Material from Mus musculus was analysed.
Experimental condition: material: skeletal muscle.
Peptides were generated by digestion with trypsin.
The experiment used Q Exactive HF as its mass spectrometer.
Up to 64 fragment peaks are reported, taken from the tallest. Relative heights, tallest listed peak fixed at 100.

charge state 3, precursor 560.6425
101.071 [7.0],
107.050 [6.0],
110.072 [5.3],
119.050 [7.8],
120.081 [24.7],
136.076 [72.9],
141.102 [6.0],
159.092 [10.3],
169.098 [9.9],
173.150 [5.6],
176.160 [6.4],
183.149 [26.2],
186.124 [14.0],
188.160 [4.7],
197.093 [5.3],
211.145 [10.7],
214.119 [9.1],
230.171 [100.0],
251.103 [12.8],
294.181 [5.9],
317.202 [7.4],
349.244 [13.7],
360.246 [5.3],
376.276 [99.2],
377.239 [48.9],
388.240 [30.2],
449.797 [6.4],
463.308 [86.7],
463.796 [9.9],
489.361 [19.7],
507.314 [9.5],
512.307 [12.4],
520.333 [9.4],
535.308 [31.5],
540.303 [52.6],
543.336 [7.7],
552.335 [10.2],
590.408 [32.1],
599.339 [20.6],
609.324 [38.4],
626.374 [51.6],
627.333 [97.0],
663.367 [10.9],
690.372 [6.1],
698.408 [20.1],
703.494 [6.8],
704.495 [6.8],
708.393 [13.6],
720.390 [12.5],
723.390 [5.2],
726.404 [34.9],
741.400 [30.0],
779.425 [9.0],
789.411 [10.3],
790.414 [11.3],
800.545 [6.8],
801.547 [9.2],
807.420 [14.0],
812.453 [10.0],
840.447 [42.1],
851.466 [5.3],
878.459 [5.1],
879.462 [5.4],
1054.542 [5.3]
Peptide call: (+229.16)-FYSVNVDYSK(+229.16)
Assignment confidence: confident
Precursor mass error: +5.0 ppm; Protein match: Cytochrome c oxidase subunit NDUFA4 (Ndufa4, Q62425); Location: 65-74; Protein's organism: Mus musculus; Order taken from the database: none
Fragment ions:
y1	376.276
y2	463.308
y3	626.374
y4	741.400
b1	377.239
b2	540.303
b3	627.333
b4	726.404
b5	840.447
b7	1054.542
y4-H2O	723.390
b3-H2O	609.324
b4-H2O	708.393
a1	349.244
a2	512.307
a3	599.339
a4	698.408
a5	812.453
internal-VN-CO	186.124
internal-VN	214.119
internal-YS	251.103
immonium F	120.081
immonium Y	136.076
whole tag	230.171